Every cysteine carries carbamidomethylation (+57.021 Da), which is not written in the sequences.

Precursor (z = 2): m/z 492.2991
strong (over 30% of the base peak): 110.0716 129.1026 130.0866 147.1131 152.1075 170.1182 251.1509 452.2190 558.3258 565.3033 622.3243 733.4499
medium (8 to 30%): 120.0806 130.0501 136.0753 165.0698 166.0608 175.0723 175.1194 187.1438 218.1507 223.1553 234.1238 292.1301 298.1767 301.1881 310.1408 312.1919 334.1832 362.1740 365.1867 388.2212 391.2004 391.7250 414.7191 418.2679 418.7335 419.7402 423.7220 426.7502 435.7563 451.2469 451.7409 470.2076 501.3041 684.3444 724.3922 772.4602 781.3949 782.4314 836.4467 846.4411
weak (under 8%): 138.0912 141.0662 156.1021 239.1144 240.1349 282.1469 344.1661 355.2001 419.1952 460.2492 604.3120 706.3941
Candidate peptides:
1) LHTK(+86.04)TGLK, 0.90
Chemical formula: C44H78N12O13
Calculated monoisotopic mass: 982.5811 Da
Explained intensity: 26%
Cleavages seen: 5 of 7
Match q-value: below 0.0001
Organism: Mus musculus
Order not shown by the fragments: T3-K4, T5-G6
Fragment ions:
y1: 147.1131
y4: 418.2679
y6: 733.4499
y7++: 435.7563
b2: 251.1509
b6: 724.3922
y1-H2O: 129.1026
y1-NH3: 130.0866
y7-H2O++: 426.7502
b3-H2O: 334.1832
b6-H2O: 706.3941
a2: 223.1553
immonium H: 110.0716

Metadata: Taxonomy: Mus musculus. Proteins were proteolysed with trypsin. How were the spectra acquired? On Q Exactive Plus, using HCD.